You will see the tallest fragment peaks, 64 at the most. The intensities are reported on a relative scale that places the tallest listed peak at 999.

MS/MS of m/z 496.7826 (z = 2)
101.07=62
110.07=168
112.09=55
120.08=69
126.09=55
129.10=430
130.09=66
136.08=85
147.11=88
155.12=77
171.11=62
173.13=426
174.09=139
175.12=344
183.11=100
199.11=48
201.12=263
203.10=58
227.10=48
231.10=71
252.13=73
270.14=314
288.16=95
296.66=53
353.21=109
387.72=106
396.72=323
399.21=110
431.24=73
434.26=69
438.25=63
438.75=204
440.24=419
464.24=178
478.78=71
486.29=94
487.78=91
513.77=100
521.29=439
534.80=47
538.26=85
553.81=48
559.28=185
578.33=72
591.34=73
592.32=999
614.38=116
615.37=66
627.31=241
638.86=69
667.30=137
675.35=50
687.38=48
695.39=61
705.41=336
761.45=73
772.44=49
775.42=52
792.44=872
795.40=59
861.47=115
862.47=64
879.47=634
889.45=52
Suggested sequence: LSSLASMKR
Estimated confidence: near certain, 99%
Elemental formula: C41H77N13O13S
Share of listed intensity explained: 59%
Bonds covered: 6 of 8
Taxon: Akkermansia muciniphila
Measured neutral mass: 991.551 Da
Termini: one end was not made by the enzyme
Residues whose order the peaks leave open: S6-K8
Assigned peaks: 592.32: y5, 792.44: y7, 879.47: y8, 521.29: y4, 173.13: a2, 440.24: y8²⁺, 175.12: y1, 705.41: y6, 396.72: y7²⁺, 270.14: b3-H2O, 201.12: b2, 353.21: y6²⁺, 387.72: y7-H2O²⁺, 183.11: b2-H2O, 288.16: b3, 487.78: p-H2O²⁺, 431.24: y8-H2O²⁺, 112.09: immonium R-NH3, 296.66: y5²⁺, 775.42: y7-NH3

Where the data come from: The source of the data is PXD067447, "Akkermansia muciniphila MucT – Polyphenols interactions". Species of origin: Akkermansia muciniphila ATCC BAA-835. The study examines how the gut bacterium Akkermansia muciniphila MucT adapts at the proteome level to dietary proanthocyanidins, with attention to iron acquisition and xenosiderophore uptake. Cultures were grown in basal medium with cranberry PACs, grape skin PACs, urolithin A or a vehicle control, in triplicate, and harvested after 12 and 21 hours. Experimental condition: strain: MucT (ATCC BAA-835); material: cells; medium: basal medium; treatment: vehicle control; time: 21 h. The digest was prepared with trypsin. Peptides were fragmented with HCD and the spectra were recorded on Orbitrap Exploris 480.